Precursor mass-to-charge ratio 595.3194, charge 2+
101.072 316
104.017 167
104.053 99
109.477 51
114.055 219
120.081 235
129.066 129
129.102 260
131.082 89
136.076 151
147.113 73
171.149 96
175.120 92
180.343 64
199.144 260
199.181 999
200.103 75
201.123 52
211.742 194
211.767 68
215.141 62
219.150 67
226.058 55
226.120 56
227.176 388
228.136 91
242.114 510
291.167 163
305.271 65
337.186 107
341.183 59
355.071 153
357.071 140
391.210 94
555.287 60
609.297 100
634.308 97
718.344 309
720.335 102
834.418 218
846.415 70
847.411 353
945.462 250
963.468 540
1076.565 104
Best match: LLESIDEVSGK
Conf.: 0.99
Formula: C51H88N12O20; Theoretical neutral mass: 1188.6238 Da; Source protein: DNA polymerase I (polA, O34996); Neutral mass: 1188.624 Da; Residues whose order the peaks leave open: S4-I5, D6-V8, S9-G10
What each peak is:
101.072 316 unassigned
104.017 167 unassigned
104.053 99 unassigned
109.477 51 unassigned
114.055 219 unassigned
120.081 235 unassigned
129.066 129 unassigned
129.102 260 y1-18
131.082 89 unassigned
136.076 151 unassigned
147.113 73 y1
171.149 96 unassigned
175.120 92 unassigned
180.343 64 unassigned
199.144 260 unassigned
199.181 999 a2
200.103 75 unassigned
201.123 52 unassigned
211.742 194 unassigned
211.767 68 unassigned
215.141 62 unassigned
219.150 67 unassigned
226.058 55 unassigned
226.120 56 unassigned
227.176 388 b2
228.136 91 unassigned
242.114 510 unassigned
291.167 163 y3
305.271 65 unassigned
337.186 107 unassigned
341.183 59 unassigned
355.071 153 unassigned
357.071 140 unassigned
391.210 94 unassigned
555.287 60 unassigned
609.297 100 unassigned
634.308 97 y6
718.344 309 unassigned
720.335 102 unassigned
834.418 218 y8
846.415 70 unassigned
847.411 353 unassigned
945.462 250 y9-18
963.468 540 y9
1076.565 104 y10

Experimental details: Sample from Bacillus subtilis subsp. subtilis str. 168. Sample details: strain: 168. Proteolysis was carried out with trypsin. MS instrument: Q Exactive.